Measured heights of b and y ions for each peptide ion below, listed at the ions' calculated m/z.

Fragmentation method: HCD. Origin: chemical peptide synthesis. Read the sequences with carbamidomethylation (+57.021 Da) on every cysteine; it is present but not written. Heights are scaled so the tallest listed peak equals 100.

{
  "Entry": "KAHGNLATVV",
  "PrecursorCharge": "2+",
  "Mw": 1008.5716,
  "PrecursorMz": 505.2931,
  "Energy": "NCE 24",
  "productMz": [118.086, 200.139, 217.155, 318.202, 337.198, 346.696, 397.219, 446.754, 508.263, 621.347, 692.384, 793.432, 810.447, 892.500],
  "i": [9, 2, 28, 4, 4, 7, 61, 100, 1, 5, 18, 48, 2, 18],
  "label": ["y1", "b2", "y2", "y3", "b3", "b7++", "b8++", "b9++", "b5", "b6", "b7", "b8", "y8", "b9"]
}

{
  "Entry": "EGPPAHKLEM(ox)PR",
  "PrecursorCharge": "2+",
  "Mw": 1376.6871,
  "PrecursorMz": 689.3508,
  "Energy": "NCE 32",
  "productMz": [175.119, 187.071, 272.172, 284.124, 419.207, 452.214, 463.747, 499.266, 547.792, 548.250, 589.273, 596.319, 624.830, 661.334, 717.368, 789.429, 830.452, 926.488, 959.495, 997.525, 1094.578],
  "i": [6, 12, 19, 7, 12, 13, 13, 3, 19, 12, 16, 100, 57, 30, 7, 35, 6, 29, 6, 12, 38],
  "label": ["y1", "b2", "y2", "b3", "y3", "b5", "y7++", "y8++", "y9++", "y4", "b6", "y10++", "y11++", "y5", "b7", "y6", "b8", "y7", "b9", "y8", "y9"]
}

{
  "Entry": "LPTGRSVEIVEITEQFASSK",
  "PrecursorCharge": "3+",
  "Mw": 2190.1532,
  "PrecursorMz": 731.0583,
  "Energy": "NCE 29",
  "productMz": [147.113, 211.144, 234.145, 312.192, 321.177, 356.211, 392.214, 398.695, 420.732, 449.219, 477.274, 505.761, 525.314, 526.809, 539.282, 591.330, 647.872, 667.341, 698.396, 711.415, 762.917, 796.384, 826.946, 840.457, 897.431, 953.541, 991.015, 1010.515, 1039.542, 1052.610, 1139.558, 1181.652, 1238.626, 1294.737],
  "i": [6, 7, 9, 1, 25, 2, 14, 1, 45, 5, 33, 5, 1, 20, 22, 45, 4, 26, 5, 5, 1, 42, 3, 64, 100, 57, 14, 43, 12, 25, 50, 42, 13, 6],
  "label": ["y1", "b2", "y2", "b3", "y3", "b7++", "y4", "y7++", "b8++", "y8++", "b9++", "y9++", "b5", "b10++", "y5", "b11++", "b12++", "y6", "b13++", "b7", "b14++", "y7", "b15++", "b8", "y8", "b9", "y18++", "y9", "y19++", "b10", "y10", "b11", "y11", "b12"]
}

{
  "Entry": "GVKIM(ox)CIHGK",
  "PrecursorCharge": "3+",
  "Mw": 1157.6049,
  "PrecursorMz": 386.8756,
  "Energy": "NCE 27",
  "productMz": [147.113, 157.097, 171.100, 204.134, 273.159, 285.192, 307.658, 341.193, 381.175, 398.276, 437.717, 454.277, 478.246, 501.765, 545.312, 551.299, 614.308, 705.342, 761.343, 874.427],
  "i": [3, 11, 3, 24, 1, 2, 2, 29, 9, 8, 25, 7, 1, 100, 4, 4, 16, 4, 12, 7],
  "label": ["y1", "b2", "y3++", "y2", "b5++", "b3", "y5++", "y3", "y6++", "b4", "y7++", "y4", "b8++", "y8++", "b5", "y9++", "y5", "b6", "y6", "y7"]
}

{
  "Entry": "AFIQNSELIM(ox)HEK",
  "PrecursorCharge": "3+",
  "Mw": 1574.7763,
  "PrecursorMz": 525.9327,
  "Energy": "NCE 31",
  "productMz": [147.113, 219.113, 276.155, 332.197, 337.171, 393.713, 413.214, 458.234, 460.255, 501.750, 558.771, 560.250, 574.298, 622.801, 661.330, 673.334, 679.343, 752.877, 786.418, 915.460, 1002.492, 1116.535, 1244.594],
  "i": [9, 100, 13, 8, 4, 8, 28, 3, 1, 13, 41, 45, 1, 55, 1, 37, 70, 5, 29, 13, 20, 41, 3],
  "label": ["y1", "b2", "y2", "b3", "y5++", "y6++", "y3", "y7++", "b4", "y8++", "y9++", "y4", "b5", "y10++", "b6", "y5", "y11++", "y12++", "y6", "y7", "y8", "y9", "y10"]
}

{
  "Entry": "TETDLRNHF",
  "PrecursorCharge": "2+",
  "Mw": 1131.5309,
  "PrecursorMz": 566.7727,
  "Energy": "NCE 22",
  "productMz": [166.086, 231.098, 303.145, 447.172, 451.728, 484.233, 516.249, 686.373, 716.357, 801.400, 830.400, 902.448, 967.459],
  "i": [5, 48, 9, 11, 52, 100, 11, 21, 6, 17, 16, 58, 8],
  "label": ["y1", "b2", "y2", "b4", "y7++", "b8++", "y8++", "y5", "b6", "y6", "b7", "y7", "b8"]
}

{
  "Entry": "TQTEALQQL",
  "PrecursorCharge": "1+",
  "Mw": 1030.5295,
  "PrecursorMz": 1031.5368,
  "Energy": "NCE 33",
  "productMz": [132.102, 230.114, 260.160, 331.161, 388.219, 460.204, 501.303, 531.241, 644.325, 772.384, 900.442],
  "i": [6, 100, 29, 30, 13, 32, 5, 53, 24, 6, 5],
  "label": ["y1", "b2", "y2", "b3", "y3", "b4", "y4", "b5", "b6", "b7", "b8"]
}

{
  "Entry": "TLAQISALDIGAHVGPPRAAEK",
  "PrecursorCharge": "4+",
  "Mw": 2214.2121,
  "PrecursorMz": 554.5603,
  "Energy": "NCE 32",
  "productMz": [147.113, 215.139, 286.176, 384.722, 397.219, 413.233, 414.235, 418.230, 434.914, 462.767, 473.256, 510.951, 531.296, 534.630, 563.641, 566.815, 595.325, 651.867, 671.383, 685.388, 709.381, 765.923, 768.436, 801.442, 825.458, 844.958, 901.500, 924.526, 1061.585, 1132.622, 1189.644],
  "i": [11, 57, 12, 3, 3, 5, 12, 2, 9, 4, 6, 9, 16, 5, 4, 8, 51, 50, 3, 3, 63, 53, 13, 36, 52, 100, 54, 19, 7, 2, 7],
  "label": ["y1", "b2", "b3", "y7++", "y12+++", "y8++", "b4", "y4", "y13+++", "y9++", "y14+++", "y15+++", "y10++", "y16+++", "y17+++", "y11++", "y12++", "y13++", "y6", "b7", "y14++", "y15++", "y7", "y16++", "y8", "y17++", "y18++", "y9", "y10", "y11", "y12"]
}

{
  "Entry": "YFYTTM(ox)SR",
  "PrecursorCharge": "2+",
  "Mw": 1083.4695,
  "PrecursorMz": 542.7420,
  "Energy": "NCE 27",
  "productMz": [262.151, 311.139, 387.676, 409.186, 461.210, 474.202, 510.234, 575.250, 611.282, 774.345, 921.413],
  "i": [2, 34, 4, 3, 2, 2, 13, 1, 36, 100, 14],
  "label": ["y2", "b2", "y6++", "y3", "y7++", "b3", "y4", "b4", "y5", "y6", "y7"]
}